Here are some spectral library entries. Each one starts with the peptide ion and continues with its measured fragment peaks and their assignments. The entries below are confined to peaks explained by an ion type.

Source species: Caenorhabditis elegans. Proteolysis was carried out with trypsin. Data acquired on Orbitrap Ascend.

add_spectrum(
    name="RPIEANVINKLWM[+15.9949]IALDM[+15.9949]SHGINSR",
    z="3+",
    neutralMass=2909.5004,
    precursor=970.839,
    peak_list=[(175.12, 86, "y1"), (546.30, 156, "y5"), (615.87, 98, "b11-18^2"), (624.87, 122, "b11^2"), (780.44, 126, "b7"), (853.43, 90, "y8-64"), (893.52, 199, "b8"), (917.43, 110, "y8"), (949.51, 1000, "prec-64^3"), (964.84, 180, "prec-18^3"), (1007.56, 127, "b9"), (1032.45, 143, "y9"), (1081.54, 103, "y10-64"), (1135.66, 107, "b10"), (1145.54, 108, "y10"), (1152.57, 128, "y11-64"), (1216.57, 211, "y11"), (1329.66, 103, "y12")]
)
Certainty: 98%

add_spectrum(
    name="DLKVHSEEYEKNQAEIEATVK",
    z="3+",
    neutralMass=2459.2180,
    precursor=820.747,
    peak_list=[(129.10, 1000, "y1-18"), (130.09, 127, "y1-17"), (147.11, 231, "y1"), (201.12, 209, "a2"), (347.23, 107, "y3"), (357.21, 125, "b3"), (418.27, 165, "y4"), (438.27, 140, "b4-18"), (456.28, 460, "b4"), (547.31, 113, "y5"), (593.34, 178, "b5"), (615.84, 153, "y11^2"), (660.39, 190, "y6"), (679.83, 119, "b11^2"), (736.85, 124, "b12^2"), (744.71, 202, "y19^3"), (745.04, 328, "y19^3 isotope"), (782.40, 206, "y20^3"), (782.74, 357, "y20^3 isotope"), (789.44, 229, "y7"), (800.89, 106, "b13^2"), (801.39, 129, "b13^2 isotope"), (809.41, 133, "b7"), (814.74, 179, "prec-18^3"), (815.07, 624, "prec-17^3"), (860.47, 394, "y8"), (934.45, 307, "y16^2"), (938.46, 138, "b8"), (988.54, 267, "y9"), (994.47, 137, "y17-17^2"), (1002.98, 671, "y17^2"), (1052.52, 370, "y18^2"), (1099.03, 106, "b19-18^2"), (1101.52, 110, "b9"), (1102.58, 349, "y10"), (1358.66, 102, "b11")]
)
Certainty: 99%

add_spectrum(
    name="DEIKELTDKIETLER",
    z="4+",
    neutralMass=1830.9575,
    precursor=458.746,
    peak_list=[(175.12, 430, "y1"), (215.14, 140, "int(LT)"), (217.08, 1000, "a2"), (242.19, 172, "int(IK)"), (244.13, 138, "int(DK)"), (245.08, 530, "b2"), (304.16, 598, "y2"), (371.23, 148, "int(EIK)"), (417.25, 364, "y3"), (444.76, 240, "y7^2"), (454.49, 154, "prec-17^4"), (492.28, 329, "y12^3"), (502.27, 401, "y8^2"), (529.97, 684, "y13^3"), (530.30, 728, "y13^3 isotope"), (543.79, 141, "y9-18^2"), (552.80, 769, "y9^2"), (597.29, 122, "b5-18"), (609.34, 272, "y10^2"), (615.30, 364, "b5"), (647.34, 840, "y5"), (664.86, 272, "y11-18^2"), (673.86, 521, "y11^2"), (728.38, 114, "b6"), (737.91, 214, "y12^2"), (760.42, 612, "y6")]
)
Certainty: 99%

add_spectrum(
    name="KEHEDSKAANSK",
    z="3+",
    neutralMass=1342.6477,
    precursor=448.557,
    peak_list=[(120.57, 546, "b2-18^2"), (129.10, 722, "y1-18"), (147.11, 197, "y1"), (234.14, 199, "y2"), (353.20, 1000, "y7^2"), (442.55, 247, "prec-18^3"), (442.88, 882, "prec-17^3"), (490.26, 632, "y5"), (543.76, 461, "y10^2"), (599.28, 278, "b11^2"), (608.28, 367, "y11^2"), (622.25, 152, "b5-17"), (639.27, 569, "b5")]
)
Certainty: 99%

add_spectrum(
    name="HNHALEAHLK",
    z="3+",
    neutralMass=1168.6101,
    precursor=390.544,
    peak_list=[(84.04, 430, "Imm-E-18"), (84.08, 864, "Imm-K-17"), (86.10, 490, "Imm-L/I"), (110.07, 1000, "Imm-H"), (129.10, 576, "y1-18"), (130.09, 337, "y1-17"), (147.11, 312, "y1"), (195.09, 143, "b3^2"), (252.11, 214, "b2"), (260.20, 168, "y2"), (338.14, 355, "int(EAH)"), (355.71, 136, "y6^2"), (371.16, 320, "b3-18"), (451.23, 207, "int(HALE)"), (460.21, 136, "b4"), (468.29, 281, "y4"), (555.28, 138, "b5-18"), (579.32, 181, "y5-18"), (597.34, 928, "y5"), (710.42, 232, "y6"), (773.37, 140, "b7")]
)
Certainty: 99%